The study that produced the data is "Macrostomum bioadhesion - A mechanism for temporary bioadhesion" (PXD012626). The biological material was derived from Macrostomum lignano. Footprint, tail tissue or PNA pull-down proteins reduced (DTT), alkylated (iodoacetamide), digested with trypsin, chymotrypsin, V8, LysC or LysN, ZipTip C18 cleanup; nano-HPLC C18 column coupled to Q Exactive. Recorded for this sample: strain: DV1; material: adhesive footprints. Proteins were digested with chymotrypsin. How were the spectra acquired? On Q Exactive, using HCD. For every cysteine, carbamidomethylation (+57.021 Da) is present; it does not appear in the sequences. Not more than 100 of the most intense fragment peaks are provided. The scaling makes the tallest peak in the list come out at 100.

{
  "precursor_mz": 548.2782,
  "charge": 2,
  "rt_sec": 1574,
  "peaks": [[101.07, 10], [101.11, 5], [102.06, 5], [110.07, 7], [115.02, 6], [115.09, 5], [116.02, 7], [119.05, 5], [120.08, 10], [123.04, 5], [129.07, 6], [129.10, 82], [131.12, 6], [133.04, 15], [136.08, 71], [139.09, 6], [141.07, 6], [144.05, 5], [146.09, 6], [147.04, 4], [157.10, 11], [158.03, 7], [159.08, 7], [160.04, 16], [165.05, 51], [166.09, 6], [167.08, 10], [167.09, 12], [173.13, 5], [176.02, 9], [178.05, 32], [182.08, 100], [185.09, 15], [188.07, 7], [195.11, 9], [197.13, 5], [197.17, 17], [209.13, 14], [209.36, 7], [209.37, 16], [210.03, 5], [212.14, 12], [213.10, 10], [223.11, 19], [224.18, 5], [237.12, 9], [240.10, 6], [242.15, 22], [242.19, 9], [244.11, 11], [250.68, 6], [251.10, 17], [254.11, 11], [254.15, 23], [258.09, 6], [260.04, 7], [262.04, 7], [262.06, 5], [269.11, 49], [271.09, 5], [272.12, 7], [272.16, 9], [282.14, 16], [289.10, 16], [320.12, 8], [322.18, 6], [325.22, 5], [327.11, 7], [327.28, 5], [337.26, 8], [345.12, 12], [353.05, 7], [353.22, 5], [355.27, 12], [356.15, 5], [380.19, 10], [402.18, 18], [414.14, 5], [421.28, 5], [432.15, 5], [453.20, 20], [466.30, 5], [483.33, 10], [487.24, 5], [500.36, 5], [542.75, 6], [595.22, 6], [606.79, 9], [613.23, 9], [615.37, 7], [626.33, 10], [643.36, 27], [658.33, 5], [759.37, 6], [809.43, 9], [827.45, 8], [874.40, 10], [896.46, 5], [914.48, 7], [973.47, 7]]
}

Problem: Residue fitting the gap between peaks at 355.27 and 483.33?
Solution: Between the peaks lies a gap of 128.06, matching glutamine (Q), for which the residue mass is 128.06.

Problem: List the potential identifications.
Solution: KILQCPSSY (prob. 0.99)

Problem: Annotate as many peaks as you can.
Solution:
- y1, 182.08
- immonium Y, 136.08
- y2, 269.11
- b5, 643.36
- y4, 453.20
- internal-LQC, 402.18
- y2-H2O, 251.10
- immonium C(cam), 133.04
- internal-CPS, 345.12
- b3, 355.27
- internal-PSS-H2O, 254.11
- b4, 483.33
- b5-NH3, 626.33
- immonium Q, 101.07
- b7-H2O, 809.43
- y5, 613.23
- b2, 242.19
- b7, 827.45
- b3-H2O, 337.26
- internal-CPS-H2O, 327.11
- a5, 615.37
- internal-PSS, 272.12
- b8, 914.48
- b5^2, 322.18
- y5-H2O, 595.22
- b4-NH3, 466.30
- b2-H2O, 224.18
- b8-H2O, 896.46
- y3, 356.15
- a1, 101.11
- a3, 327.28
- internal-CPSS, 432.15

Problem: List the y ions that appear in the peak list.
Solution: y1, y2, y3, y4 and y5.

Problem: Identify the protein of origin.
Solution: Receptor protein-tyrosine kinase (A0A1I8GUD0), residues 1907 to 1915; it is shared, with other genes numbering 4.

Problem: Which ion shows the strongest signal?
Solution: m/z 182.08 corresponds to y1, i.e. the last residue (Y), charge 1+.